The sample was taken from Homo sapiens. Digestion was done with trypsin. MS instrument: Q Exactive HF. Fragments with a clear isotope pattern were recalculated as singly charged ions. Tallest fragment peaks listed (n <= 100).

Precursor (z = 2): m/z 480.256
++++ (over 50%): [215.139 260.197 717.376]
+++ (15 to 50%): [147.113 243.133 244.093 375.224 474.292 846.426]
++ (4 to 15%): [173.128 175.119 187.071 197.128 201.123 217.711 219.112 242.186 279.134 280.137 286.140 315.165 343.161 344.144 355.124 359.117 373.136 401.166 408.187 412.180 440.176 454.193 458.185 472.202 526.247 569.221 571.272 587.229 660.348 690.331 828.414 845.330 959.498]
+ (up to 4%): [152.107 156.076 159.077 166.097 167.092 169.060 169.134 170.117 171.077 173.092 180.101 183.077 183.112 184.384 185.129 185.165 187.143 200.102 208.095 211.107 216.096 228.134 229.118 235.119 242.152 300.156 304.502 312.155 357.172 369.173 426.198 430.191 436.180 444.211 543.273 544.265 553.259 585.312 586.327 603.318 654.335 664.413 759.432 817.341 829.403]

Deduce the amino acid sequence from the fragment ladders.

Given a precursor m/z of 480.256 and a charge of 2+, the neutral mass equals 958.497 Da.

Start at 19.018 (water plus a proton) and follow the y series from the C-terminus:
y1 147.113: +128.095 = K
y2 260.197: +113.084 = L/I
y3 375.224: +115.027 = D
y4 474.292: +99.068 = V
y? 717.376: +243.084 = a gap that fits D + Q, or E + N, or G + W (order open)
y? 846.426: +129.050 = E
Subtract the last y ion from the whole peptide (MH+): 113.08 = L/I

b series, N-terminal end first, starting from the mass of a proton (1.007):
b2 243.133: +242.126 = a gap that fits E + L/I, or K + N (order open)
b3 300.156: +57.023 = G

Across the two ladders, b 300.156 to the complement of y 474.292: 186.06 = a gap that fits W, or A + D, or E + G (order open)

These steps get as far as LEG[186.06]VDLK, leaving the gaps open. I and L are not distinguished.

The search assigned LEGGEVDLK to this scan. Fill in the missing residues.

- GE: calculated 186.064, observed 186.06
Calculated mass 958.497 Da; observed 958.497 Da.

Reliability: firm
Annotated peaks: a2 = 215.139; y7 = 717.376; y2 = 260.197; y8 = 846.426; y3 = 375.224; b2 = 243.133; y1 = 147.113; int. EGG = 244.093; y4 = 474.292; y8-H2O = 828.414; int. EG = 187.071; int. GGEV = 343.161; p = 959.498; y2-H2O = 242.186; int. EV-CO = 201.123; int. EVD = 344.144; int. GEV = 286.140; int. GEVD = 401.166; int. EGGE = 373.136; int. EV = 229.118; int. EG-CO = 159.077; int. EG-H2O = 169.060; b3 = 300.156; int. EV-H2O = 211.107